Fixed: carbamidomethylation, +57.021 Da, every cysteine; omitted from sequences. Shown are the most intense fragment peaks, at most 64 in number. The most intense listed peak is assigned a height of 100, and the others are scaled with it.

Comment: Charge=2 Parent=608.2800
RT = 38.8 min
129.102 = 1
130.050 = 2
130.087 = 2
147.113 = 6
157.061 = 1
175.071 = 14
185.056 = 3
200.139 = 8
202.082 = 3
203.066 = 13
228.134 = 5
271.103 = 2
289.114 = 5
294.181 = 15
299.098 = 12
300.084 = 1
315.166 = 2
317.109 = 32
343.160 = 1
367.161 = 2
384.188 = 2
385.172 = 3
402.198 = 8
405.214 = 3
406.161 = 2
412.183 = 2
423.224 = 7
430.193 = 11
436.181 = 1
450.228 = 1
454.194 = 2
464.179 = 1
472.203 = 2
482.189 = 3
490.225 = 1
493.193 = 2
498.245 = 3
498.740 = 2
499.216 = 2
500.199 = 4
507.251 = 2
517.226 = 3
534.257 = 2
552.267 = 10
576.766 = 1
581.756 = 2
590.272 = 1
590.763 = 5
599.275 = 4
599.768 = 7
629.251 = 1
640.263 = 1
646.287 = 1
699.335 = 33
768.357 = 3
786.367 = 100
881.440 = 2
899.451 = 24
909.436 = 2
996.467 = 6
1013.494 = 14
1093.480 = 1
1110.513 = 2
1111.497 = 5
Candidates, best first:
- DSNLSFEEFK: 0.99
PTMs: none | Chemical formula: C54H78N12O20 | Theoretical neutral mass: 1214.5455 Da | Precursor error: -0.1 ppm | Measured neutral mass: 1214.545 Da | Order taken from the database: D1-S2
Annotation:
129.102 = 1 (y1-H2O)
130.050 = 2 (n/a)
130.087 = 2 (y1-NH3)
147.113 = 6 (y1)
157.061 = 1 (n/a)
175.071 = 14 (a2)
185.056 = 3 (b2-H2O)
200.139 = 8 (NL-CO internal)
202.082 = 3 (SN internal)
203.066 = 13 (b2)
228.134 = 5 (NL internal)
271.103 = 2 (n/a)
289.114 = 5 (a3)
294.181 = 15 (y2)
299.098 = 12 (b3-H2O)
300.084 = 1 (b3-NH3)
315.166 = 2 (SNL internal)
317.109 = 32 (b3)
343.160 = 1 (n/a)
367.161 = 2 (n/a)
384.188 = 2 (n/a)
385.172 = 3 (y6-NH3^2)
402.198 = 8 (a4)
405.214 = 3 (y3-H2O)
406.161 = 2 (FEE internal)
412.183 = 2 (b4-H2O)
423.224 = 7 (y3)
430.193 = 11 (b4)
436.181 = 1 (n/a)
450.228 = 1 (y7^2)
454.194 = 2 (n/a)
464.179 = 1 (n/a)
472.203 = 2 (n/a)
482.189 = 3 (n/a)
490.225 = 1 (n/a)
493.193 = 2 (SFEE internal)
498.245 = 3 (y8-H2O^2)
498.740 = 2 (y8-NH3^2)
499.216 = 2 (b5-H2O)
500.199 = 4 (b5-NH3)
507.251 = 2 (y8^2)
517.226 = 3 (b5)
534.257 = 2 (y4-H2O)
552.267 = 10 (y4)
576.766 = 1 (n/a)
581.756 = 2 (n/a)
590.272 = 1 (n/a)
590.763 = 5 (n/a)
599.275 = 4 (precursor-H2O^2)
599.768 = 7 (precursor-NH3^2)
629.251 = 1 (n/a)
640.263 = 1 (n/a)
646.287 = 1 (b6-H2O)
699.335 = 33 (y5)
768.357 = 3 (y6-H2O)
786.367 = 100 (y6)
881.440 = 2 (y7-H2O)
899.451 = 24 (y7)
909.436 = 2 (n/a)
996.467 = 6 (y8-NH3)
1013.494 = 14 (y8)
1093.480 = 1 (n/a)
1110.513 = 2 (n/a)
1111.497 = 5 (n/a)

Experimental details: The sample: run type: standard. Precursors were fragmented using HCD. Material: synthetic peptides.